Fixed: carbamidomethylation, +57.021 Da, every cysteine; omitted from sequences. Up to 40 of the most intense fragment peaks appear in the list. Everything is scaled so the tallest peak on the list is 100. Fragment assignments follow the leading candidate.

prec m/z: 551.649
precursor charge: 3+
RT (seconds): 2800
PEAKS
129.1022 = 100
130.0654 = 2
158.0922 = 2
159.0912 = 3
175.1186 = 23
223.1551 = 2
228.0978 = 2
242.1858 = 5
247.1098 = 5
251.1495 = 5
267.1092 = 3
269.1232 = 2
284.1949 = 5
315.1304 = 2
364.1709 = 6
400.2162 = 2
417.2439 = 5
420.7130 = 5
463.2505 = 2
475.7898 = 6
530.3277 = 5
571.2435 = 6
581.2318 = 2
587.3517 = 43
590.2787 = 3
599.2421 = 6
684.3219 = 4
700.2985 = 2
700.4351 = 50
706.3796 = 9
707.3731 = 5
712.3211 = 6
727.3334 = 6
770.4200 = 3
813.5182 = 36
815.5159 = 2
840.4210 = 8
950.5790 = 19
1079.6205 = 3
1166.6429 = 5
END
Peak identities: y1-17 158.0922, y1 175.1186, HL-28 internal 223.1551, b2 242.1858, HL internal 251.1495, EH internal 267.1092, LIG internal 284.1949, y3-17 400.2162, y3 417.2439, b8(2+) 420.7130, y8(2+) 475.7898, y4 530.3277, y5 587.3517, y6 700.4351, y13(2+) 706.3796, y14(2+) 770.4200, y7 813.5182, b8 840.4210, y8 950.5790, y9 1079.6205, y10 1166.6429
Peptide: LKGSTSEHLIGLLER, 0.99
Molecular formula: C72H125N21O23; Monoisotopic mass: 1651.9257 Da; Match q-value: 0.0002; Precursor neutral mass: 1651.925 Da

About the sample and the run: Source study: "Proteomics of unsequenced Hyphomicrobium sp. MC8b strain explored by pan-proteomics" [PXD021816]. Taxon: Hyphomicrobium sp. MC8b. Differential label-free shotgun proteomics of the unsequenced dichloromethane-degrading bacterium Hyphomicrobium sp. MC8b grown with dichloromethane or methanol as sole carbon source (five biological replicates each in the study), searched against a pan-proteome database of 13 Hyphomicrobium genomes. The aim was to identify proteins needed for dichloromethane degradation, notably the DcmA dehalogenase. The peptides result from digestion with trypsin. Instrument = Q Exactive HF.